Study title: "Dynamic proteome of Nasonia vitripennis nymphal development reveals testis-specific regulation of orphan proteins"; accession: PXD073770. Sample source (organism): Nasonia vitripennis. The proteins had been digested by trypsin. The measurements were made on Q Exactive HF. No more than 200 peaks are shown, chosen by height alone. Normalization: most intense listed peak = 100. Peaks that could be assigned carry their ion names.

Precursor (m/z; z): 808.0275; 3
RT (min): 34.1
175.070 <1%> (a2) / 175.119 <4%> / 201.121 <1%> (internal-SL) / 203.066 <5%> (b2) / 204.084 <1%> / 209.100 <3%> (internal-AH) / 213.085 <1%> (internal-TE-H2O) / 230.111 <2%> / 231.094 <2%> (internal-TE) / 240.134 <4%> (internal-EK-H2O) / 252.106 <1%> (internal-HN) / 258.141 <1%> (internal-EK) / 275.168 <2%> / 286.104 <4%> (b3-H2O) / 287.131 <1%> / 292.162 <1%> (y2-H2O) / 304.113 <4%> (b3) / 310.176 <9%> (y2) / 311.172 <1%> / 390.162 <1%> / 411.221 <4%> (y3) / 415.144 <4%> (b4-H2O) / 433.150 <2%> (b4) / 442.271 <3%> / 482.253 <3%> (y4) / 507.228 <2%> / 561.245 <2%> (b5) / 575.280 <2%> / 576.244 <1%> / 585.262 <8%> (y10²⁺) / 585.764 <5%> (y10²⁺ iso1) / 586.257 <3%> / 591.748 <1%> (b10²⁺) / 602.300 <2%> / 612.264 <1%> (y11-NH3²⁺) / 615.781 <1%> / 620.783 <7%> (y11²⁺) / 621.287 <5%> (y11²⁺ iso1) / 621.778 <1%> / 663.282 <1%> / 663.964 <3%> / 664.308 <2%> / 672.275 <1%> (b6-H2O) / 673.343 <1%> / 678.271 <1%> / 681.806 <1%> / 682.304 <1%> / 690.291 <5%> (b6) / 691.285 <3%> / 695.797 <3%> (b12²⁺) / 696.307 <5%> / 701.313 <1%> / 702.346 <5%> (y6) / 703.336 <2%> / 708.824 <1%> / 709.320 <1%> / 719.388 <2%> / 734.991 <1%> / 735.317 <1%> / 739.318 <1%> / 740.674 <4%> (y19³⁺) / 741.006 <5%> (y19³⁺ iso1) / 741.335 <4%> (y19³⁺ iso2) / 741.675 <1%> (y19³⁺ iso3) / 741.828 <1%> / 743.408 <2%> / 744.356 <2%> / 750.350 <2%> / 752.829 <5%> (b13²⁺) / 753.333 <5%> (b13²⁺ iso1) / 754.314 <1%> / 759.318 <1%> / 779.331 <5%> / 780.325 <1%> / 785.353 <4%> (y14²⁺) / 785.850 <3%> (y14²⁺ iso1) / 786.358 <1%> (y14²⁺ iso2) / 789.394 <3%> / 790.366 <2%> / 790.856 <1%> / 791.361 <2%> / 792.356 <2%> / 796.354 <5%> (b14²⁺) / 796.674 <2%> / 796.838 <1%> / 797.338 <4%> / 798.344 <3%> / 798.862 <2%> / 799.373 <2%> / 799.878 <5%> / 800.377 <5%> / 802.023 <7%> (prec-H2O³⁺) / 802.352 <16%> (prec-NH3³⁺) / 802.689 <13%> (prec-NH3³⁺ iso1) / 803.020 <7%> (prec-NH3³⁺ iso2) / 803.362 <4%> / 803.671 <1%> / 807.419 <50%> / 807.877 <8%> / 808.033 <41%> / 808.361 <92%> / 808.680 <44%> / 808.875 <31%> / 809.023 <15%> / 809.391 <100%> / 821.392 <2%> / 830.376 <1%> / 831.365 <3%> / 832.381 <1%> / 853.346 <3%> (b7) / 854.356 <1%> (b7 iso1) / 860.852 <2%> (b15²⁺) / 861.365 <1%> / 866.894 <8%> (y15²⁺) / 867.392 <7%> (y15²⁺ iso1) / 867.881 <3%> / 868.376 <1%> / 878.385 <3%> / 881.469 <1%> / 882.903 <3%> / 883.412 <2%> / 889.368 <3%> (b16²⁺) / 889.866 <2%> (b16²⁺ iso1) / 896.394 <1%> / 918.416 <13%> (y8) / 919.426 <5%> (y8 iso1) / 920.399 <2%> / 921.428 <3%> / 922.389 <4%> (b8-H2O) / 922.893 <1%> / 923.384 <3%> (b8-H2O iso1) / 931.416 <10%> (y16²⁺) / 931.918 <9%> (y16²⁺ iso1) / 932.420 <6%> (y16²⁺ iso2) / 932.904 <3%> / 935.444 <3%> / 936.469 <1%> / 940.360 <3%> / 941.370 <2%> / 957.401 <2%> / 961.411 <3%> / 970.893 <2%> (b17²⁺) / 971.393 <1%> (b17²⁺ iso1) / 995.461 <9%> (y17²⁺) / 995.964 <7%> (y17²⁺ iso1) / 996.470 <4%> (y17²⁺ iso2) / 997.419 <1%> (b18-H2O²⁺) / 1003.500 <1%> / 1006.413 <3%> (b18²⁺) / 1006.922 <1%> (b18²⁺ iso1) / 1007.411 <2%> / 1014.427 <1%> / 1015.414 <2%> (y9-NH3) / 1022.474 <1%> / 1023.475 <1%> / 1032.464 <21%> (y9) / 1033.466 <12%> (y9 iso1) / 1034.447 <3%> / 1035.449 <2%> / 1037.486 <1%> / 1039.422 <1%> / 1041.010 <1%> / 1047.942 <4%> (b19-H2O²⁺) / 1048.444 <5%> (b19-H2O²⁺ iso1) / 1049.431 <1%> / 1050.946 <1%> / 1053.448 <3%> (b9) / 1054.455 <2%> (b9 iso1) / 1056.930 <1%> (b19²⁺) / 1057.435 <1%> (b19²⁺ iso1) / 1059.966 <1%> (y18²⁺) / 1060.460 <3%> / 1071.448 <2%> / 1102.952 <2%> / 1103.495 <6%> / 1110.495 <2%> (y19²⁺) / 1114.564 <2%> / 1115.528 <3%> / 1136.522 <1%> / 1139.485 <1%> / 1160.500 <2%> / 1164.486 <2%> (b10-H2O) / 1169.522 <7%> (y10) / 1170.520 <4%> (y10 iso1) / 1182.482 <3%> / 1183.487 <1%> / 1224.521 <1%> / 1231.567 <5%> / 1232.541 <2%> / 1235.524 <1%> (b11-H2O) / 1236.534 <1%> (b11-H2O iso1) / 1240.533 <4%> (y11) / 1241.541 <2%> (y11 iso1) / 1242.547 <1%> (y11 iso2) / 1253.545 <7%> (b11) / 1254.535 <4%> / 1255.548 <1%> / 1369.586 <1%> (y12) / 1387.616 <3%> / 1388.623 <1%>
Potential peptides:
* SDTEKEYSLEAHNSEGYATYK, 0.99
Mods: none
Bond coverage: 17 of 20
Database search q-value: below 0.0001
Order not shown by the fragments: S1-D2, S8-L9, Y20-K21